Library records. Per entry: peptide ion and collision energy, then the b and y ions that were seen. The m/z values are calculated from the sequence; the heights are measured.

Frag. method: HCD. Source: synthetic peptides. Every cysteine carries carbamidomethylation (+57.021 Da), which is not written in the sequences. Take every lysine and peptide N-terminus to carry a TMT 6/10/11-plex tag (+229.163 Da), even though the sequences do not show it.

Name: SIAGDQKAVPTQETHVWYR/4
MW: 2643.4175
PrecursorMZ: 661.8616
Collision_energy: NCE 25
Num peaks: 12
431.222 200 y6++
524.262 200 y3
615.366 400 b8++
623.330 200 y4
658.025 599 y14+++
658.823 400 y10++
664.901 999 b9++
673.372 400 b5
674.706 200 b15+++
707.728 200 b16+++
892.501 200 b13++
1316.638 200 y10

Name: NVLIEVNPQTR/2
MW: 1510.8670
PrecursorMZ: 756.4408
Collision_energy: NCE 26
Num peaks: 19
175.119 310 y1
276.167 60 y2
344.213 819 b1
404.225 20 y3
443.282 999 b2
501.278 390 y4
556.366 879 b3
615.321 230 y5
669.450 579 b4
714.389 579 y6
798.492 709 b5
843.432 599 y7
897.561 440 b6
956.516 699 y8
1011.604 689 b7
1069.600 929 y9
1168.668 390 y10
1236.715 60 b9
1337.763 110 b10

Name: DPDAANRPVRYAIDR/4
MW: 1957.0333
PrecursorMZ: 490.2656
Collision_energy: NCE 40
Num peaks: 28
175.119 819 y1
290.146 70 y2
345.197 869 b1
382.556 10 y9+++
397.219 30 y6++
403.230 110 y3
420.570 10 y10+++
441.244 60 b10+++
442.250 200 b2
444.249 30 y11+++
446.754 20 y7++
467.928 649 y12+++
474.267 190 y4
495.280 320 y8++
495.598 10 b11+++
506.271 30 y13+++
519.277 30 b12+++
538.622 400 y14+++
556.972 20 b13+++
557.277 999 b3
583.312 40 b9++
595.314 60 b14+++
628.314 270 b4
637.330 220 y5
699.351 70 b5
701.389 10 y12++
778.413 20 b12++
813.394 30 b6

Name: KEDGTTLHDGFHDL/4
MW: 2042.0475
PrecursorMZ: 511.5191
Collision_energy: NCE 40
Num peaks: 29
132.102 100 y1
247.129 110 y2
294.218 30 b1++
358.739 80 b2++
384.188 200 y3
416.252 529 b3++
420.685 70 y7++
444.763 160 b4++
447.591 100 b8+++
485.933 470 b9+++
495.287 500 b5++
504.940 509 b10+++
545.811 999 b6++
553.963 60 b11+++
587.428 20 b1
588.278 40 y5
599.649 20 b12+++
602.353 579 b7++
637.992 30 b13+++
670.882 40 b8++
703.305 90 y6
728.396 70 b9++
756.907 70 b10++
830.441 20 b11++
831.498 30 b3
840.363 60 y7
989.567 20 b5
1090.615 20 b6
1203.698 20 b7

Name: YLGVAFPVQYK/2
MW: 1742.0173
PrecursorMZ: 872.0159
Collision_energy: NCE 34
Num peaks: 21
376.276 430 y1
393.234 819 b1
432.263 20 y5++
505.797 30 y6++
506.318 549 b2
539.339 500 y2
563.339 599 b3
662.407 789 b4
667.398 440 y3
733.445 999 b5
766.466 100 y4
880.513 979 b6
977.566 40 b7
1010.587 470 y6
1076.634 150 b8
1081.624 490 y7
1180.693 90 y8
1204.693 90 b9
1237.714 350 y9
1350.798 220 y10
1367.756 30 b10

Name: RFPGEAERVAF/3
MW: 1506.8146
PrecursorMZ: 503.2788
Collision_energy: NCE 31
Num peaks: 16
166.086 774 y1
193.639 210 b1++
237.123 274 y2
267.173 161 b2++
386.271 113 b1
408.732 306 b5++
444.250 177 b6++
492.293 226 y4
508.772 516 b7++
586.822 161 b8++
621.336 258 y5
692.373 999 y6
821.415 370 y7
878.437 483 y8
975.489 467 y9
1122.558 81 y10

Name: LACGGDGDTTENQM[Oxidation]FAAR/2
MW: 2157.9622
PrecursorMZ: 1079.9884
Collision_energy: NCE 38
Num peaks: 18
175.119 445 y1
246.156 108 y2
317.193 132 y3
343.254 999 b1
414.291 614 b2
464.262 193 y4
574.322 265 b3
631.344 120 b4
688.365 96 b5
803.392 638 b6
860.413 72 b7
975.440 481 b8
1076.488 144 b9
1177.536 72 b10
1184.536 36 y10
1306.578 132 b11
1356.585 24 y12
1420.621 72 b12

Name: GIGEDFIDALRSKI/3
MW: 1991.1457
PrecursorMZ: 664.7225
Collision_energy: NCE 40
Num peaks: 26
132.102 10 y1
287.192 200 b1
366.750 30 y4++
400.276 150 b2
423.292 40 y5++
457.297 60 b3
458.811 999 y6++
489.360 100 y2
516.324 40 y7++
572.866 30 y8++
576.392 290 y3
586.340 130 b4
646.400 390 y9++
701.367 739 b5
703.914 60 y10++
708.888 40 b11++
732.493 20 y4
796.946 90 y12++
848.435 300 b6
853.488 70 y13++
916.614 60 y6
961.519 40 b7
1031.641 50 y7
1076.546 250 b8
1144.725 20 y8
1147.583 30 b9

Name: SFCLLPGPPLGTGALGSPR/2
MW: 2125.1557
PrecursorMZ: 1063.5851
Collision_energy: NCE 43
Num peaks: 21
175.119 70 y1
272.172 90 y2
317.202 310 b1
359.204 30 y3
416.225 40 y4
464.271 260 b2
513.291 50 y11++
529.309 40 y5
561.817 30 y12++
624.301 999 b3
657.368 40 y7
737.385 470 b4
815.437 90 y9
850.469 170 b5
947.522 20 b6
1004.544 40 b7
1025.574 100 y11
1122.627 50 y12
1179.648 70 y13
1276.701 410 y14
1389.785 60 y15

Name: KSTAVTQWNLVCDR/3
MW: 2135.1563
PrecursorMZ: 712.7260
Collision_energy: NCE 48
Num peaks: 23
175.119 999 y1
290.146 120 y2
294.218 120 b1++
337.734 190 b2++
388.258 679 b3++
423.776 679 b4++
450.177 160 y3
473.310 290 b5++
523.834 140 b6++
549.245 140 y4
587.428 160 b1
587.863 120 b7++
662.329 80 y5
674.460 60 b2
775.508 110 b3
776.372 100 y6
846.545 160 b4
945.613 60 b5
962.451 60 y7
1046.661 30 b6
1090.510 20 y8
1174.720 20 b7
1191.557 30 y9

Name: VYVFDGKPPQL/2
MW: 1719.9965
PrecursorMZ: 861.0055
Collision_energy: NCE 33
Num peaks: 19
260.160 20 y2
329.239 480 b1
357.213 100 y3
454.266 999 y4
492.302 310 b2
591.370 250 b3
634.376 440 b7++
682.903 130 b8++
738.439 90 b4
795.458 210 b10++
811.524 30 y5
853.466 390 b5
868.545 320 y6
910.487 30 b6
983.572 60 y7
1130.641 110 y8
1229.709 40 y9
1267.745 160 b7
1392.772 70 y10

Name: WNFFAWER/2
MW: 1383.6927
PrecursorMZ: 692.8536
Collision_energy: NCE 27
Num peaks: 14
175.119 999 y1
304.162 40 y2
416.250 290 b1
490.241 60 y3
530.292 140 b2
561.278 90 y4
677.361 150 b3
708.346 120 y5
824.429 160 b4
855.415 110 y6
895.466 410 b5
969.458 240 y7
1081.546 150 b6
1210.588 310 b7

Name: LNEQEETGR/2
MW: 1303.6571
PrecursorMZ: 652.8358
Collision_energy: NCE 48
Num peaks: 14
175.119 999 y1
232.140 310 y2
333.188 849 y3
343.254 609 b1
457.297 659 b2
462.231 380 y4
586.340 629 b3
591.273 120 y5
714.398 380 b4
719.332 190 y6
843.441 260 b5
848.374 70 y7
962.417 130 y8
972.484 80 b6